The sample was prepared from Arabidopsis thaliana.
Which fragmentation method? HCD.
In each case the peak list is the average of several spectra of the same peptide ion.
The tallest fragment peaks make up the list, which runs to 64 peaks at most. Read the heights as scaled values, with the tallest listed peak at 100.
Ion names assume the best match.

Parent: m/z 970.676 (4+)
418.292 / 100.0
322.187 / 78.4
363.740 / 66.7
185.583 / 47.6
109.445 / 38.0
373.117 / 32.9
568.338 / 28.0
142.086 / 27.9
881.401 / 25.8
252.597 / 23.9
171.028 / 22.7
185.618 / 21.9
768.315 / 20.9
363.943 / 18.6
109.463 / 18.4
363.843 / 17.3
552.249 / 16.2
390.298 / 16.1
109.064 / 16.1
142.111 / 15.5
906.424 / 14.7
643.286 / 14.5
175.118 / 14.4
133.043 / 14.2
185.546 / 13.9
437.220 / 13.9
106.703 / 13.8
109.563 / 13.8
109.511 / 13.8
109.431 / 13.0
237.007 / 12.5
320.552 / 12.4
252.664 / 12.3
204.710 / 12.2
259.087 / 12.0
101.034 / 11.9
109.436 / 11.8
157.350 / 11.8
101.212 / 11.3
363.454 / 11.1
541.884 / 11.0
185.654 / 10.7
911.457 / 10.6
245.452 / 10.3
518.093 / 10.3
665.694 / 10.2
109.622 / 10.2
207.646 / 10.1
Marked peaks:
- 175.12: y1
- 322.19: y2
- 437.22: y3
- 552.25: y4
- 768.32: y6
- 881.40: y7
- 418.29: b1
- 390.30: a1
- 373.12: internal PC(cam)D
- 133.04: immonium C(cam)
Best match: (itraq8)-LPAETGEDDDTGFDEC(cam)IVPC(cam)DMNLITDDDFR
Probability: 60%